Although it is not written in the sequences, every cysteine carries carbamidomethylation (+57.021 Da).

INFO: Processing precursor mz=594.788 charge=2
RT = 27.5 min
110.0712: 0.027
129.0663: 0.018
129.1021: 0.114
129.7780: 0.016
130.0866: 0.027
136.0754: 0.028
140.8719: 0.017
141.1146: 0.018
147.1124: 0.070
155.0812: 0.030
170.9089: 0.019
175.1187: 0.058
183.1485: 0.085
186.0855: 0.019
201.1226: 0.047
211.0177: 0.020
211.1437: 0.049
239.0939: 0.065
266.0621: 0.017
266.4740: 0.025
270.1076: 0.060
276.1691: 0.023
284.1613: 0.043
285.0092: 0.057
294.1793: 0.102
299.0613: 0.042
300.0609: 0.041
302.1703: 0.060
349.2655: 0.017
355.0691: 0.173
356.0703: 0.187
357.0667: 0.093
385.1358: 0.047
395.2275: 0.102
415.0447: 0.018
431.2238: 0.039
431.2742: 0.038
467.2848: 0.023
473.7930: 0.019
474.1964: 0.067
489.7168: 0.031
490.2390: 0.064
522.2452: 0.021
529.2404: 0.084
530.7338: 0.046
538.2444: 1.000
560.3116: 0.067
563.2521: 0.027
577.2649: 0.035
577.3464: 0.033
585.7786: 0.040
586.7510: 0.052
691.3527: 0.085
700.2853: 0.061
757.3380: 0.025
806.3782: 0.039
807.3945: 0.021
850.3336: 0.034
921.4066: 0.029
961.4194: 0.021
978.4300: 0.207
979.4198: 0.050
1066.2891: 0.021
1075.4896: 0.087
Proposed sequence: LPGDDMEAGRK
Assignment confidence: 99%
Lower-ranked matches: none
Modifications: none
Elemental formula: C48H81N15O18S
Bonds covered: 8 of 10
Protein match: Amidohydrolase-related domain-containing protein (MARPO_0025s0022, A0A2R6XB83)
Residues the ladder does not order: A8-R10
Assignments:
- internal AG, 129.0663
- y1-H2O, 129.1021
- y1-NH3, 130.0866
- y1, 147.1124
- internal PG, 155.0812
- a2, 183.1485
- b2, 211.1437
- internal PGD, 270.1076
- internal PGDD, 385.1358
- y4, 431.2742
- y9++, 489.7168
- y10-H2O++, 529.2404
- y10++, 538.2444
- y5, 560.3116
- precursor-H2O++, 585.7786
- y6, 691.3527
- y7, 806.3782
- y8, 921.4066
- y9, 978.4300
- y10, 1075.4896

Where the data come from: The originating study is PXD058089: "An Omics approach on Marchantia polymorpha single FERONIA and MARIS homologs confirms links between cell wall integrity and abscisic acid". The sample was prepared from Marchantia polymorpha. Experimental condition: run type: fraction series; material: thallus with rhizoids; pooled conditions: Tak-1, Tak-2, Mpfer-1, Mpmri-1; extract: strong cation exchange fractionation; fraction: SCX fraction 8. Protease for the digest: trypsin. These are HCD spectra acquired on Q Exactive Plus.